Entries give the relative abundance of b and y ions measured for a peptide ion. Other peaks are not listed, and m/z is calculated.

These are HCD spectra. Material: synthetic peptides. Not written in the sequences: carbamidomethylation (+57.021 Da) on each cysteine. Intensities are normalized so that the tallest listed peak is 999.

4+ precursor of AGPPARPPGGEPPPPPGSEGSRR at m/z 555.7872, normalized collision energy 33
129.066 39 (b2);
175.119 131 (y1);
226.119 94 (b3);
324.185 65 (b7(2+));
347.181 102 (y10(3+));
379.532 191 (y11(3+));
411.883 647 (y12(3+));
471.741 169 (y9(2+));
520.268 668 (y10(2+));
525.262 297 (y16(3+));
550.310 263 (b6);
557.613 191 (y17(3+));
568.794 689 (y11(2+));
617.320 999 (y12(2+));
633.326 109 (y19(3+));
647.362 495 (b7);
665.677 687 (y20(3+));
698.028 147 (y21(3+));
738.863 219 (y15(2+));
787.390 298 (y16(2+));
845.422 86 (y8);
858.458 109 (b10);
942.475 100 (y9);
987.501 351 (b11)

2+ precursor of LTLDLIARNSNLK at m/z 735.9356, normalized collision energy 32
147.113 704 (y1);
215.139 977 (b2);
260.197 409 (y2);
328.223 47 (b3);
374.240 110 (y3);
443.250 896 (b4);
448.782 16 (b8(2+));
458.272 61 (y8(2+));
461.272 105 (y4);
505.803 44 (b9(2+));
514.814 719 (y9(2+));
549.319 64 (b10(2+));
556.334 307 (b5);
572.328 256 (y10(2+));
575.315 145 (y5);
606.341 128 (b11(2+));
628.870 864 (y11(2+));
662.883 81 (b12(2+));
669.418 60 (b6);
679.394 797 (y12(2+));
731.416 308 (y6);
740.455 23 (b7);
802.453 999 (y7);
896.556 136 (b8);
915.537 886 (y8);
1010.599 121 (b9);
1028.621 538 (y9);
1097.631 131 (b10);
1143.648 748 (y10);
1211.674 655 (b11);
1256.732 532 (y11);
1324.758 335 (b12);
1357.780 96 (y12)

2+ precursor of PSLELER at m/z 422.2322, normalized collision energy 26
175.119 89 (y1);
185.092 256 (b2);
298.176 33 (b3);
304.162 33 (y2);
330.190 4 (y5(2+));
373.706 3 (y6(2+));
417.246 171 (y3);
427.219 42 (b4);
540.303 9 (b5);
546.288 281 (y4);
659.372 555 (y5);
669.345 10 (b6);
746.404 999 (y6)